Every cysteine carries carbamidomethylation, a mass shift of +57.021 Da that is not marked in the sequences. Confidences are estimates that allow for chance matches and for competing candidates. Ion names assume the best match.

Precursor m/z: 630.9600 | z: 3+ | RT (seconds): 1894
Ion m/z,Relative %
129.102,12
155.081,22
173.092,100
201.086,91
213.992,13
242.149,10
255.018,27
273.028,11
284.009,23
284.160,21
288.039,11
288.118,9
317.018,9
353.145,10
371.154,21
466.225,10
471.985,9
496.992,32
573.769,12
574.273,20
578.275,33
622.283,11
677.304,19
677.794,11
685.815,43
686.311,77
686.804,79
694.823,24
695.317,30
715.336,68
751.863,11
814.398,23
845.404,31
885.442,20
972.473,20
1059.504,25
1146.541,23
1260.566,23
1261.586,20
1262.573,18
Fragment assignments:
y5 578.28
y6 715.34
y7 814.40
y8 885.44
y9 972.47
y10 1059.50
y11 1146.54
y11++ 573.77
y12 1260.57
y13++ 695.32
y14++ 751.86
b2 201.09
b3 288.12
y1-H2O 129.10
y12-NH3++ 622.28
y13-H2O++ 686.31
y13-NH3++ 686.80
b4-H2O 371.15
a2 173.09
Best match: AESTLQ(+0.98)NSSSAVHTESNK
Probability correct: 0.55
Alternatives: AESTLQNSSSAVHTESNK isolated at M+1 (prob. 0.25); AESTLQN(+0.98)SSSAVHTESNK (prob. 0.20)
Source protein: WD repeat-containing protein 76 (WDR76, Q9H967)
Position in protein: 105-122
Organism: Homo sapiens
Precursor neutral mass: 1889.858 Da

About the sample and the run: organism=Homo sapiens. Digestion was done with trypsin. Method used for fragmentation: HCD.